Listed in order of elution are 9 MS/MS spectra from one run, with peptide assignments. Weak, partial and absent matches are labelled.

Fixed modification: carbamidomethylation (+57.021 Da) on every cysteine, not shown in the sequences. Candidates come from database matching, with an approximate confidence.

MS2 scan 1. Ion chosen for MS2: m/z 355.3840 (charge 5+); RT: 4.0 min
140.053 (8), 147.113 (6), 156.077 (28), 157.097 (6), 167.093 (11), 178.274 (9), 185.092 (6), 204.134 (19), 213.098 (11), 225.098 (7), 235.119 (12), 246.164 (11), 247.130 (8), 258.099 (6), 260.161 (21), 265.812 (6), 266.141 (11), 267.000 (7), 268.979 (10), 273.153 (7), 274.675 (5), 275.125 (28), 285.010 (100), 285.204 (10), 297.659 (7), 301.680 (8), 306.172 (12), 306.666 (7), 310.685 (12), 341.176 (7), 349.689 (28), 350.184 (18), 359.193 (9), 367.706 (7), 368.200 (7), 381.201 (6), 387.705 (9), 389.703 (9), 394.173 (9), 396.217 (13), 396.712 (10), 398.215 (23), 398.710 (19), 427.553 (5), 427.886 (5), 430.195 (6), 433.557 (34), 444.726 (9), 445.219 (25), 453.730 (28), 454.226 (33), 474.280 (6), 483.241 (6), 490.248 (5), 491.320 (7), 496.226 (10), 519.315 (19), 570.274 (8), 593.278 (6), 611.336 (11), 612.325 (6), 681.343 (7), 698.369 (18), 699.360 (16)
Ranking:
1. RKPHTN(+0.98)GDAPSHRNGK [leaning, 65%]
2. RKPHTNGDAPSHRN(+0.98)GK [doubtful, 5%]
Fragment matches (top candidate):
ion	m/z
y1	147.113
y2	204.134
b4(2+)	260.161
y7(3+)	265.812
b2	285.204
y5-NH3(2+)	297.659
b5-H2O(2+)	301.680
y5(2+)	306.172
b5(2+)	310.685
y6-NH3(2+)	341.176
y6(2+)	349.689
b6-H2O(2+)	359.193
b6(2+)	368.200
internal SHR	381.201
b7-H2O(2+)	387.705
y7-NH3(2+)	389.703
b7(2+)	396.712
y7(2+)	398.215
b8-H2O(2+)	445.219
b8(2+)	454.226
y4	474.280
a4	491.320
b4	519.315
y5	611.336
y6-NH3	681.343
y6	698.369

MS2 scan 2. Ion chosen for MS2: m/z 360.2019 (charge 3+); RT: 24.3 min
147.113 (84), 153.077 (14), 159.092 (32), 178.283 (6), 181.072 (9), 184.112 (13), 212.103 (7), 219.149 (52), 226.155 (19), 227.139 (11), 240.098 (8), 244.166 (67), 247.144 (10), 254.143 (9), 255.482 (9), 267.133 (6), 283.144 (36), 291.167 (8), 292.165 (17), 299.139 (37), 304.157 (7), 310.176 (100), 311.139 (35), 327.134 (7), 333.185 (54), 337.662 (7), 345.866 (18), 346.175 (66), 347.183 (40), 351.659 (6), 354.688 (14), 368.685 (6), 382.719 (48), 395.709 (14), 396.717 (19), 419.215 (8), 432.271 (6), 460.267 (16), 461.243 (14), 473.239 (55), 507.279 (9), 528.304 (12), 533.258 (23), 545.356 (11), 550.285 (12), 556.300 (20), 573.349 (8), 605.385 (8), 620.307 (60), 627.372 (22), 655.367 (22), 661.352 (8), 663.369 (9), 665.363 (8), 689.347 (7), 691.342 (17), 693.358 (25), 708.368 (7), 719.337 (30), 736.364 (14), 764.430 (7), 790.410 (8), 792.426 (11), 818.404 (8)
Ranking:
1. (+43.01)-HVRNWVPK [leaning, 80%]
Fragment matches:
ion	m/z
y1	147.113
a1	153.077
imm. W	159.092
b1	181.072
y2-H2O	226.155
y2-NH3	227.139
y2	244.166
b4-NH3(2+)	267.133
b5(2+)	368.685
b3-NH3	419.215
b4-NH3	533.258
b4	550.285
internal VRNW	556.300
a5	708.368
b5-NH3	719.337
b5	736.364
b6-NH3	818.404

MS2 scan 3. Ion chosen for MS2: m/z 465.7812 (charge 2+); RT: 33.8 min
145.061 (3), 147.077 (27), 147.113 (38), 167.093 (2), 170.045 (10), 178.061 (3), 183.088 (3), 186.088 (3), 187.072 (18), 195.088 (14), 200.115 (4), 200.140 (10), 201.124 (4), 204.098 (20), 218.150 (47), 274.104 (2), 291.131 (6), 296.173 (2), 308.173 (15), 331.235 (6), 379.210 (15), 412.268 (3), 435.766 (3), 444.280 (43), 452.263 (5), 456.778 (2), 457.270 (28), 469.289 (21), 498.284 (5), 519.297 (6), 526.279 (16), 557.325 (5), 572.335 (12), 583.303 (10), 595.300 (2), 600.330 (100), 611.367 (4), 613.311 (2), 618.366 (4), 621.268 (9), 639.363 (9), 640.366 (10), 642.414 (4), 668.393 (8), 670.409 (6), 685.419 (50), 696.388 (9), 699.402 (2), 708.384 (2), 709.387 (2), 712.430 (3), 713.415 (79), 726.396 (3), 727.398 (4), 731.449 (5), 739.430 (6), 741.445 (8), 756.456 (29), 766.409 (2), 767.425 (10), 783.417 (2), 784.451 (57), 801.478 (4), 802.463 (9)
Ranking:
1. (+43.01)-RIVGMIAK [fairly confident, 90%]
Monoisotopic mass: 929.5481 Da | Bond coverage: 7 of 7
Fragment matches:
ion	m/z
y1	147.113
b1	200.115
y2-H2O	200.140
y2-NH3	201.124
y2	218.150
b2-NH3	296.173
y3	331.235
b3	412.268
b4-NH3	452.263
precursor-H2O(2+)	456.778
precursor-NH3(2+)	457.270
b4	469.289
y5	519.297
a5	572.335
b5-NH3	583.303
b5	600.330
y6	618.366
a6	685.419
b6-NH3	696.388
b6	713.415
y7	731.449
a7	756.456
b7-NH3	767.425
b7	784.451

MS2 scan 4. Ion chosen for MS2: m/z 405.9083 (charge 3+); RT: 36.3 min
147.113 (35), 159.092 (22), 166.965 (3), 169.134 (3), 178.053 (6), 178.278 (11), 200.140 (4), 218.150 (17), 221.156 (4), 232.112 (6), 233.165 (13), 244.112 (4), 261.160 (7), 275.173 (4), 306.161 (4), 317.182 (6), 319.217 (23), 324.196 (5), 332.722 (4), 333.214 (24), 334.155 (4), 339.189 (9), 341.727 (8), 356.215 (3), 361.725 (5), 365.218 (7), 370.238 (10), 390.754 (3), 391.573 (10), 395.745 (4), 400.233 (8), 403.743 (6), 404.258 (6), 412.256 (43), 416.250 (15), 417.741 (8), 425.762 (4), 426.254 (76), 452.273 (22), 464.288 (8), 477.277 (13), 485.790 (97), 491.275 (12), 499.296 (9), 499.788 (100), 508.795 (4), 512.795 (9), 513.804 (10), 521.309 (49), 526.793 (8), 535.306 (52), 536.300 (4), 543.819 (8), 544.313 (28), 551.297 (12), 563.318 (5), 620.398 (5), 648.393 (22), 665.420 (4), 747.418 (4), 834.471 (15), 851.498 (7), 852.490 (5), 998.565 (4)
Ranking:
1. (+43.01)-RRLPVWFAK [leaning, 70%]
Fragment matches:
ion	m/z
y1	147.113
imm. W	159.092
y2-H2O	200.140
y2	218.150
internal WF-CO	306.161
b5(2+)	333.214
internal WF	334.155
b2-NH3	339.189
b2	356.215
y3	365.218
precursor-NH3(3+)	400.233
b6-NH3(2+)	417.741
b6(2+)	426.254
b3-NH3	452.273
b7-NH3(2+)	491.275
b7(2+)	499.788
b8-NH3(2+)	526.793
b8(2+)	535.306
y4	551.297
b5-NH3	648.393
b5	665.420
y6	747.418
b6-NH3	834.471
b6	851.498
b7	998.565

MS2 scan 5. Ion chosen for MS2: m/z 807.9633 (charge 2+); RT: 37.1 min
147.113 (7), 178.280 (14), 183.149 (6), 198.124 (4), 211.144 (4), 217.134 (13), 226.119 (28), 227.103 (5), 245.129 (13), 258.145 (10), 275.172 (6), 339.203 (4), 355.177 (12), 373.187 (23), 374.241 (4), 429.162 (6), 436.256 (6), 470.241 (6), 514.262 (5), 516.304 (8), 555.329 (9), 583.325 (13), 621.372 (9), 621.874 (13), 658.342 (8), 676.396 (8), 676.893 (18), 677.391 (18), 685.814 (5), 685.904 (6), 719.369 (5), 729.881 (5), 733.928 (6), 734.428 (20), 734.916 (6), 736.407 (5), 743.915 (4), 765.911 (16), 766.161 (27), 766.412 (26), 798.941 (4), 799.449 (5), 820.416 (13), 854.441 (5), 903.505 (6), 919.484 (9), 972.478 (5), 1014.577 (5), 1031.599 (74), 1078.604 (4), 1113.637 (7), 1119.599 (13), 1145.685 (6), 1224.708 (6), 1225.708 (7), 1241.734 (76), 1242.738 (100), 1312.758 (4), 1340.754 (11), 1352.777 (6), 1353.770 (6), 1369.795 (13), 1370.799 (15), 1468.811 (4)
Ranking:
1. FPQPIPVSRAFVQK isolated at M+1 [confident, 99%]
Monoisotopic mass: 1612.9089 Da | Bond coverage: 8 of 13 | Protein's organism: Homo sapiens
Fragment matches:
ion	m/z
y1	147.113
internal PI-CO	183.149
internal PQ-CO	198.124
internal PI	211.144
a2	217.134
internal PQ	226.119
b2	245.129
y2-NH3	258.145
y2	275.172
internal QPI	339.203
b3-H2O	355.177
b3	373.187
y3	374.241
internal PQPI	436.256
b4	470.241
y9(2+)	516.304
a5	555.329
b5	583.325
y11(2+)	621.372
y11(2+) M+1	621.874
y12-H2O(2+)	676.396
y12-NH3(2+)	676.893
y12-NH3(2+) M+1	677.391
y13(2+)	733.928
y13(2+) M+1	734.428
y9-NH3	1014.577
y9	1031.599
y11-NH3	1224.708
y11-NH3 M+1	1225.708
y11	1241.734
y11 M+1	1242.738
y12-NH3	1352.777
y12-NH3 M+1	1353.770
y12	1369.795
y12 M+1	1370.799

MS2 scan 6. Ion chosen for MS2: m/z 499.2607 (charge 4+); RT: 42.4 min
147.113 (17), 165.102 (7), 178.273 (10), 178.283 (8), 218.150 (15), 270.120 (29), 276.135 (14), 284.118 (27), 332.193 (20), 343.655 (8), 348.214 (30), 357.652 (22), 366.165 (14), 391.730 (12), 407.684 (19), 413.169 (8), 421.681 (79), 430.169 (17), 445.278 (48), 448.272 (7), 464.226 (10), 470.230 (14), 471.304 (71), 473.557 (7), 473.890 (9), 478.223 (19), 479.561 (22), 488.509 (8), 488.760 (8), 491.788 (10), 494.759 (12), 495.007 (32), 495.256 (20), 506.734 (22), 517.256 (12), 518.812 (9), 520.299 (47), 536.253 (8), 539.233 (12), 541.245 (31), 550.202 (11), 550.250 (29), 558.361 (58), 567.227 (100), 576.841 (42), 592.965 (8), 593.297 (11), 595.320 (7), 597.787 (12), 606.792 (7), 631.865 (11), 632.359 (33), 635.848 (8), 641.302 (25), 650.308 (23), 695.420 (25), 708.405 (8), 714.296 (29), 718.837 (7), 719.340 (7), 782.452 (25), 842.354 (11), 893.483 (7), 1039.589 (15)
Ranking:
1. (+43.01)-DRDHFQLGSLSHLLNAK [leaning, 80%]
Fragment matches:
ion	m/z
y1	147.113
y2	218.150
internal FQ	276.135
b4(2+)	284.118
y3	332.193
y6(2+)	348.214
b5(2+)	357.652
y7(2+)	391.730
b6-NH3(2+)	413.169
b6(2+)	421.681
b3	430.169
y4	445.278
y8(2+)	448.272
b7(2+)	478.223
b12(3+)	479.561
y9(2+)	491.788
precursor-H2O(4+)	494.759
precursor-NH3(4+)	495.007
precursor-NH3(4+) M+1	495.256
b8(2+)	506.734
b13(3+)	517.256
y10(2+)	520.299
a4	539.233
b9-H2O(2+)	541.245
b4-NH3	550.202
b9(2+)	550.250
y5	558.361
b4	567.227
y11(2+)	576.841
b15(3+)	592.965
b15(3+) M+1	593.297
b10-H2O(2+)	597.787
b10(2+)	606.792
y12-H2O(2+)	631.865
y12-NH3(2+)	632.359
b11-H2O(2+)	641.302
b11(2+)	650.308
y6	695.420
b5	714.296
b12(2+)	718.837
b12(2+) M+1	719.340
y7	782.452
b6	842.354
y10	1039.589

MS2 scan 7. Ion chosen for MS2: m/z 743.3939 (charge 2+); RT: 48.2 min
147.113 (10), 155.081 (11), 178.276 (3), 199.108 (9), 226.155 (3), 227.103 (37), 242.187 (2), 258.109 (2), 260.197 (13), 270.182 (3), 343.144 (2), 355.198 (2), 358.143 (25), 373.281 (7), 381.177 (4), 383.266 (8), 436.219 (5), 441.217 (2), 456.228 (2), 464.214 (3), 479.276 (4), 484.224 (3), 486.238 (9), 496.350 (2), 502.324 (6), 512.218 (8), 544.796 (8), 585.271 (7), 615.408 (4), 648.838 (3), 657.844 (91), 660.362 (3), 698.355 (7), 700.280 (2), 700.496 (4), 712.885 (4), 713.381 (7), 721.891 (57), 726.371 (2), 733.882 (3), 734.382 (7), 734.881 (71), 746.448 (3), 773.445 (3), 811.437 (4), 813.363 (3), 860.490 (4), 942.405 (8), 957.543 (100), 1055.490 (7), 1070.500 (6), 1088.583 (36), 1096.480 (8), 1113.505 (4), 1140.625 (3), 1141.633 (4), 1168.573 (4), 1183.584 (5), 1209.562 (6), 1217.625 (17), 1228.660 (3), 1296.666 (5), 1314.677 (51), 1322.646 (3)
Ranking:
1. (+43.01)-KPEMPNMLEILK [fairly confident, 90%]
Monoisotopic mass: 1484.7731 Da | Bond coverage: 11 of 11 | Protein's organism: Homo sapiens
Fragment matches:
ion	m/z
y1	147.113
internal PE-CO	199.108
internal PE	227.103
y2-H2O	242.187
y2	260.197
internal MPN	343.144
internal PEM	358.143
y3	373.281
b3-NH3	381.177
internal PNML	456.228
y8(2+)	479.276
b8-NH3(2+)	484.224
y4	502.324
b4-NH3	512.218
y9(2+)	544.796
internal PNMLE	585.271
y5	615.408
y11-H2O(2+)	648.838
y11(2+)	657.844
internal PNMLEI	698.355
internal PEMPNM	700.280
precursor-H2O(2+)	734.382
precursor-NH3(2+)	734.881
y6	746.448
y7	860.490
y8	957.543
y9	1088.583
b9-NH3	1096.480
b9	1113.505
b10-NH3	1209.562
y10	1217.625
y11-H2O	1296.666
y11	1314.677
b11-NH3	1322.646

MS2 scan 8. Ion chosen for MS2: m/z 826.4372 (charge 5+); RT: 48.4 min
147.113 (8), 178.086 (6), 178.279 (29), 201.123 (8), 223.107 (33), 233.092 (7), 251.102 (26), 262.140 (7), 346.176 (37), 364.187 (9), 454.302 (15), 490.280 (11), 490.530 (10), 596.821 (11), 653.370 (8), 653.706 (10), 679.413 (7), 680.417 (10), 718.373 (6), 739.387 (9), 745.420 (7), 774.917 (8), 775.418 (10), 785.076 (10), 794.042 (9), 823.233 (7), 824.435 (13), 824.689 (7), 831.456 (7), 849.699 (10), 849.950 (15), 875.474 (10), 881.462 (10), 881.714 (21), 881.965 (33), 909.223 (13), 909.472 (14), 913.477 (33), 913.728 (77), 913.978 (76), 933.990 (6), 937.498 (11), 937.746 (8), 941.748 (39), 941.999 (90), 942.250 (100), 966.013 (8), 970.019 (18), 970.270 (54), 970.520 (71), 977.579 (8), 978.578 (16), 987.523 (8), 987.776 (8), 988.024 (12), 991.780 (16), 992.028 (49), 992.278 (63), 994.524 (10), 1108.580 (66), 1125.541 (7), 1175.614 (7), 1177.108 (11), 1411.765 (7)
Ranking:
1. YSILQQTPRSPGLFSVHPSTGVITTVSHYLDREVVDK isolated at M+1 [fairly confident, 90%]
Monoisotopic mass: 4126.1487 Da | Bond coverage: 9 of 36 | Protein's organism: Homo sapiens
Fragment matches:
ion	m/z
y1	147.113
a2	223.107
b2-H2O	233.092
b2	251.102
y2	262.140
b3-H2O	346.176
b3	364.187
y20(3+)	739.387
y6	745.420
b22(3+)	785.076
b8-H2O	913.477
y16(2+)	937.498
y17(2+)	966.013
y20(2+)	1108.580
b22(2+)	1177.108

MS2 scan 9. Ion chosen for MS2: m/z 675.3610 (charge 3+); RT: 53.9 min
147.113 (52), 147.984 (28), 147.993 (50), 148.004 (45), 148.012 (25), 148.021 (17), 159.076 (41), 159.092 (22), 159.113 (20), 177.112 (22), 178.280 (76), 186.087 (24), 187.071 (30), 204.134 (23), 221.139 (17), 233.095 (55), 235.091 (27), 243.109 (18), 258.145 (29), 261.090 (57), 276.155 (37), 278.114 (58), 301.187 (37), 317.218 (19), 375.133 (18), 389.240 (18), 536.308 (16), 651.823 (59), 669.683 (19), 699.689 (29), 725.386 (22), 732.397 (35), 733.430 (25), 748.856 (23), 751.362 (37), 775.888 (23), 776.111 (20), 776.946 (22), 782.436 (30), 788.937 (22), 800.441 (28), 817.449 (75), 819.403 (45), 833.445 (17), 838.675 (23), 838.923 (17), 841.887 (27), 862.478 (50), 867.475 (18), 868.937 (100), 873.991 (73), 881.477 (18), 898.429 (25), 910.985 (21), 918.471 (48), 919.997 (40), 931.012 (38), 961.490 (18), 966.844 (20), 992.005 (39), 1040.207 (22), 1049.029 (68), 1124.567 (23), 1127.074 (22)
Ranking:
1. VRSLWASVNETLMFLEK isolated at M+1 [fairly confident, 90%]
2. YNLGLDLRTAAYVNAIEK [doubtful, 5%]
Monoisotopic mass: 2022.0608 Da | Bond coverage: 7 of 16 | Protein's organism: Homo sapiens
Fragment matches (top candidate):
ion	m/z
y1	147.113
imm. W	159.092
y2-H2O	258.145
y2	276.155
y3	389.240
y4	536.308
y13-NH3(2+)	775.888
b7-H2O	782.436
b7	800.441
y7	881.477
y9	1124.567

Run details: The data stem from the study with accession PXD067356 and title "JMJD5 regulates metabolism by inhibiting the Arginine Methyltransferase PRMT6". The study covers Homo sapiens and Mus musculus. PAC digest on HILIC beads (KingFisher) with trypsin; nanoLC on 25 cm Aurora C18 column, 70 min gradient; Orbitrap Fusion Lumos, DIA mode (45 windows). Conditions of this sample: genotype: JMJD5 catalytically dead mutant. Proteins were subjected to digestion with trypsin. Tandem mass spectra were obtained on Orbitrap Fusion Lumos by means of HCD fragmentation.